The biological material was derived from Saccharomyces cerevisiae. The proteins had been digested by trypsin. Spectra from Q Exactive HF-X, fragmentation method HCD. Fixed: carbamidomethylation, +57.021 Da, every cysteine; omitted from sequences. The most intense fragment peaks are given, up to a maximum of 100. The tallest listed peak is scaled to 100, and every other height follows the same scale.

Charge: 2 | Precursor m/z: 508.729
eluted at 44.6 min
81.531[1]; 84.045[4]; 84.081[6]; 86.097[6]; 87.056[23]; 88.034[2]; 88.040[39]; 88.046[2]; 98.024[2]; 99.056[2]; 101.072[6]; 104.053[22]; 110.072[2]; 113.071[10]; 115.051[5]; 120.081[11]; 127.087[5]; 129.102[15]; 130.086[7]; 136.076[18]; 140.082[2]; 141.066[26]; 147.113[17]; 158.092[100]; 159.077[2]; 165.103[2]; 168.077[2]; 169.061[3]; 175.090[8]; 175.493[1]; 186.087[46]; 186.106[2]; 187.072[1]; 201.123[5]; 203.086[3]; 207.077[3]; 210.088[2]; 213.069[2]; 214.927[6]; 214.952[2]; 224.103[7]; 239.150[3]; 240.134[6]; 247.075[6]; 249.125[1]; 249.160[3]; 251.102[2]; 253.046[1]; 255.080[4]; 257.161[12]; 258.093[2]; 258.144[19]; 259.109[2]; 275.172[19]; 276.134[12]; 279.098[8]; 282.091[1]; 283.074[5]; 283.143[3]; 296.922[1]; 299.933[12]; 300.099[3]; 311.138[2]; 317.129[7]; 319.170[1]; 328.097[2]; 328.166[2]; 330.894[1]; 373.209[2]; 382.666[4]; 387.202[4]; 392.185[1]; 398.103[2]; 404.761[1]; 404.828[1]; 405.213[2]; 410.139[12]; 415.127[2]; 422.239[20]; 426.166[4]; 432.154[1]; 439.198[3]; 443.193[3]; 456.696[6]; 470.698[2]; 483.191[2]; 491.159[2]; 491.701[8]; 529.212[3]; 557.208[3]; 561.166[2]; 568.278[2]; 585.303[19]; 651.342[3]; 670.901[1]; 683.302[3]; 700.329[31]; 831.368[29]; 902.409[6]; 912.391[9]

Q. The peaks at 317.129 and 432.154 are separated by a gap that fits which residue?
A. Measured gap 115.025 versus residue mass 115.027: a match to aspartate (D).

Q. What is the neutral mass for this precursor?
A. In daltons, 1015.443, from (m/z − 1.00728) × 2.

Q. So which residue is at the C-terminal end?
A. Residue: lysine (K).

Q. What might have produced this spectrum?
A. {"NAMDYFQK": 0.99}

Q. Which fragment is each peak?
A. 147.113 y1 | 275.172 y2 | 422.239 y3 | 585.303 y4 | 700.329 y5 | 831.368 y6 | 902.409 y7 | 186.087 b2 | 317.129 b3 | 432.154 b4 | 129.102 y1-H2O | 130.086 y1-NH3 | 257.161 y2-H2O | 258.144 y2-NH3 | 405.213 y3-NH3 | 568.278 y4-NH3 | 683.302 y5-NH3 | 443.193 y7-NH3 2+ | 168.077 b2-H2O | 169.061 b2-NH3 | 300.099 b3-NH3 | 415.127 b4-NH3 | 87.056 a1 | 158.092 a2 | 175.090 int. AM-CO | 203.086 int. AM | 247.075 int. MD | 251.102 int. DY-CO | 276.134 int. FQ | 279.098 int. DY | 283.143 int. YF-CO | 311.138 int. YF | 410.139 int. MDY | 426.166 int. DYF | 439.198 int. YFQ | 557.208 int. MDYF | 84.045 immonium Q-NH3 | 84.081 immonium K-NH3 | 88.040 immonium D | 101.072 immonium Q | 104.053 immonium M | 120.081 immonium F | 136.076 immonium Y

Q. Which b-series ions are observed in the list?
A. b2, b3 and b4.

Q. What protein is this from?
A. Exodeoxyribonuclease 1 (EXO1, P39875), residues 114 to 121.

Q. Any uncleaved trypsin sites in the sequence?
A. The peptide contains none.